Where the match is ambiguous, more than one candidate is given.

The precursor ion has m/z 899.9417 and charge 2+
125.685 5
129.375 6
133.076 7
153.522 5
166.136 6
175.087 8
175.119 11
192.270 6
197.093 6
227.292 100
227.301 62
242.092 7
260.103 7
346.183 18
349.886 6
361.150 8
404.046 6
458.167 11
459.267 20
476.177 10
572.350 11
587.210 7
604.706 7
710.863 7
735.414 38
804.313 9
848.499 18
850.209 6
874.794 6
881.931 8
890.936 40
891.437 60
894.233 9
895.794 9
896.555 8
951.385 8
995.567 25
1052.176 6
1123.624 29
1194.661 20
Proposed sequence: W(+15.99)GTDEAQFIYILGNR
Match confidence: 0.75
Fragment matches: 891.44 precursor-18^2+i; 890.94 precursor-18^2; 735.41 y6; 1123.62 y9; 995.57 y8; 459.27 y4; 1194.66 y10; 346.18 y3; 848.50 y7; 458.17 b4-18; 175.12 y1; 572.35 y5; 476.18 b4; 804.31 b7; 175.09 a1; 361.15 b3; 951.39 b8; 710.86 y12-18^2; 242.09 b2-18; 587.21 b5-18; 260.10 b2

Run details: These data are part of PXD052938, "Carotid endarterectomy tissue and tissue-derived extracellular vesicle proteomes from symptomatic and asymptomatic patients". The sample originates from Homo sapiens. The enzyme used for digestion was trypsin. Tandem mass spectra were obtained on Orbitrap Exploris 480 by means of HCD fragmentation.